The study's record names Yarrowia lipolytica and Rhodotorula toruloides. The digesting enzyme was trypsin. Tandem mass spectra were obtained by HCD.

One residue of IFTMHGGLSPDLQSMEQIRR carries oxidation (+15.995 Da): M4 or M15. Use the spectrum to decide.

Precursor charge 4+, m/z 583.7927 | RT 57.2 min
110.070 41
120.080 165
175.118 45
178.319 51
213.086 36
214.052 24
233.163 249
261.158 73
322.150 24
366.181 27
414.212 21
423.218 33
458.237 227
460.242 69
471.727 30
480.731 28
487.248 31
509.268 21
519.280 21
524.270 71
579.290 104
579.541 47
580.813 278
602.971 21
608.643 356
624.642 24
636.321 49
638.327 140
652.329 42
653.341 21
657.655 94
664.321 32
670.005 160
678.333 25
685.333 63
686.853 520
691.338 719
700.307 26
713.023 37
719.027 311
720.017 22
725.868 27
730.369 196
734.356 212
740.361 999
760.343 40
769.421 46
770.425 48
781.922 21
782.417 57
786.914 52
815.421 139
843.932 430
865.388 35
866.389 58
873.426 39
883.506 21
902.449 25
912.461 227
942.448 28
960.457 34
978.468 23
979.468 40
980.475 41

Checked against y16+++ at 608.643, y11++ at 686.853 and y15++ at 843.932: M4 fits, no fit for M15. Modified at M4: IFTM(+15.99)HGGLSPDLQSMEQIRR.

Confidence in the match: 99%
Peak annotations: immonium H = 110.070, immonium F = 120.080, y1+ = 175.118, int PD = 213.086, a2+ = 233.163, b2+ = 261.158, y11+++ = 458.237, y7++ = 460.242, b9-H2O++ = 471.727, b9++ = 480.731, y12+++ = 487.248, y8++ = 524.270, p-H2O++++ = 579.290, p-NH3++++ = 579.541, y9++ = 580.813, y16+++ = 608.643, y10++ = 638.327, y17+++ = 657.655, y11-NH3++ = 678.333, y11++ = 686.853, y18+++ = 691.338, b19+++ = 720.017, y12++ = 730.369, y19+++ = 740.361, b7+ = 760.343, y13++ = 786.914, y14++ = 815.421, y15++ = 843.932, b8+ = 873.426, y7-NH3+ = 902.449, y16++ = 912.461, b9-H2O+ = 942.448, b9+ = 960.457
Likely co-fragmented peptide: LRPDSTVIC(+125.05)QGFTGK, 3+, precursor 582.97. Ions: y5+ = 509.268, b7+ = 769.421, y7+ = 865.388, y8+ = 978.468